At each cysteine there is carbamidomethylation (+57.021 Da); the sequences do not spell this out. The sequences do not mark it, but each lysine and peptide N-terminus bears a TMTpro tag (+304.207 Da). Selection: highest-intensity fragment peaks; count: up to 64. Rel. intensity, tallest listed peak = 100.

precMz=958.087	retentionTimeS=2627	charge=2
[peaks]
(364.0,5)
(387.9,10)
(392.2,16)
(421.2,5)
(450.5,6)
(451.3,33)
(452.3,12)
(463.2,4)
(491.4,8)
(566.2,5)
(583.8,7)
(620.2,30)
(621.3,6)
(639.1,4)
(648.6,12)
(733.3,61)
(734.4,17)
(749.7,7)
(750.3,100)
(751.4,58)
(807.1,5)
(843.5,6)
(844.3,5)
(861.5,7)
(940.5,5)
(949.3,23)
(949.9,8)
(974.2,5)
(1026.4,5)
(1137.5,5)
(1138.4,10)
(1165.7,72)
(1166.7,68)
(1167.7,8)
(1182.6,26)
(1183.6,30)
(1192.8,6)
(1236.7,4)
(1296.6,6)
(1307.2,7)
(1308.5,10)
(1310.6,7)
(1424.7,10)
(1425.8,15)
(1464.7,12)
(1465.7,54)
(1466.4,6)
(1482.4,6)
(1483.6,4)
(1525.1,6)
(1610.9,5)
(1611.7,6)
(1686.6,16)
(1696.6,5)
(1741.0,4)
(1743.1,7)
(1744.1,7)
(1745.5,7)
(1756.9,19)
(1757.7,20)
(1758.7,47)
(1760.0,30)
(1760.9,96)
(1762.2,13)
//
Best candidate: SVEIKPSDK [very high]
Chemical formula: C67[13C]21H150N14[15N]6O25
Calculated monoisotopic mass: 1914.1608 Da
Share of listed intensity explained: 46%
Bonds covered: 7 of 8
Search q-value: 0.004
Neutral mass: 1914.159 Da
Stretches of unproven order: P6-S7
Interpreted peaks: 364.0 -> a1 | 392.2 -> b1 | 451.3 -> y1 | 452.3 -> y1 iso1 | 463.2 -> a2 | 491.4 -> b2 | 566.2 -> y2 | 620.2 -> b3 | 621.3 -> b3 iso1 | 648.6 -> y6^2 | 733.3 -> b4 | 734.4 -> b4 iso1 | 750.3 -> y4 | 751.4 -> y4 iso1 | 949.3 -> precursor-18^2 | 949.9 -> precursor-17^2 | 1165.7 -> b5 | 1182.6 -> y5 | 1424.7 -> y7 | 1464.7 -> b8

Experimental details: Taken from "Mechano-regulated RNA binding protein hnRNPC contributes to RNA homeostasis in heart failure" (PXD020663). Organism: Homo sapiens. Digestion of the proteins employed trypsin. Fragmentation was carried out by CID, with Orbitrap Fusion Lumos as the instrument. Expect fragment mass errors of up to 0.5 m/z.